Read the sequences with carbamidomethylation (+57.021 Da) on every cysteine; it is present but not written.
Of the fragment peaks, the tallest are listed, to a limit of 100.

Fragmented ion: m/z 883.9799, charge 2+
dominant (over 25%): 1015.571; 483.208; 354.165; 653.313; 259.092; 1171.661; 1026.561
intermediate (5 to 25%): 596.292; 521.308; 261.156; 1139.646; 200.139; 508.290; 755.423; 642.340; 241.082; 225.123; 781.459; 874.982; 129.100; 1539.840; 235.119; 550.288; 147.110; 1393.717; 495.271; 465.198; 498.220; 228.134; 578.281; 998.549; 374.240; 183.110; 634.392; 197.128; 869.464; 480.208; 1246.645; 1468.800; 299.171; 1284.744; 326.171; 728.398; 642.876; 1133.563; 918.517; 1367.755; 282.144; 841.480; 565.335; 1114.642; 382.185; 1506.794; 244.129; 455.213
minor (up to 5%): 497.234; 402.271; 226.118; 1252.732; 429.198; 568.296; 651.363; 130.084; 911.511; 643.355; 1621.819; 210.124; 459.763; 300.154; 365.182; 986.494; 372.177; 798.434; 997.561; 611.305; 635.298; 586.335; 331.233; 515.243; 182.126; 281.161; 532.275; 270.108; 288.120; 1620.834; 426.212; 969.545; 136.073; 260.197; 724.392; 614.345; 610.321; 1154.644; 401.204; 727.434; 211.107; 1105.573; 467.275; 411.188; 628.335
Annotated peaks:
- 130.084: y1-NH3
- 147.110: y1
- 197.128: a2
- 225.123: b2
- 235.119: internal-PH
- 241.082: internal-EE-H2O
- 244.129: y2-NH3
- 259.092: internal-EE
- 261.156: y2
- 282.144: internal-ELG-H2O
- 300.154: internal-ELG
- 326.171: a3
- 354.165: b3
- 372.177: internal-LEE
- 374.240: y3
- 382.185: internal-PHF
- 429.198: internal-EELG
- 455.213: a4
- 459.763: y7^2
- 465.198: b4-H2O
- 483.208: b4
- 495.271: internal-PHFI
- 508.290: y8^2
- 521.308: y4
- 568.296: a5
- 578.281: b5-H2O
- 586.335: y10^2
- 596.292: b5
- 634.392: y5
- 635.298: b6-H2O
- 642.340: internal-PHFIF
- 642.876: y11^2
- 653.313: b6
- 755.423: internal-PHFIFL
- 781.459: y6
- 918.517: y7
- 986.494: b9
- 998.549: y8-NH3
- 1015.571: y8
- 1105.573: a10
- 1114.642: y9
- 1133.563: b10
- 1154.644: y10-NH3
- 1171.661: y10
- 1246.645: b11
- 1284.744: y11
- 1393.717: b12
- 1506.794: b13
- 1620.834: b14
ID: [-17.0265]-QLEELGVPHFIFLNK 99%
Formula: C85H127N19O22
Bond coverage: 13 of 14
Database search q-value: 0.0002
Measured neutral mass: 1765.945 Da
Stretches of unproven order: Q1-L2
Probably co-isolated: QVATDILGQLYYAALK, 2+, precursor 883.99. Ions: b2 228.134, y2 260.197, b3 299.171, y3 331.233, y4 402.271, b5 515.243, y5 565.335, y6 728.398, b8 798.434, y7 841.480, y8 969.545, y9 1026.561, y10 1139.646, y11 1252.732, y12 1367.755, y13 1468.800, y14 1539.840

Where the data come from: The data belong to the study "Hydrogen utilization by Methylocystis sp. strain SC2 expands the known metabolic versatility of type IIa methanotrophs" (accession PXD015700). Source organism: Methylocystis hydrogenophila. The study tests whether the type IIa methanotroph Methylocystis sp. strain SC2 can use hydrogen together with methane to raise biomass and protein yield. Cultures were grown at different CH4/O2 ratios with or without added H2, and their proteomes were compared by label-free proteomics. The sample: strain: SC2; material: cells. The enzyme used for digestion was trypsin. Instrument | Q Exactive.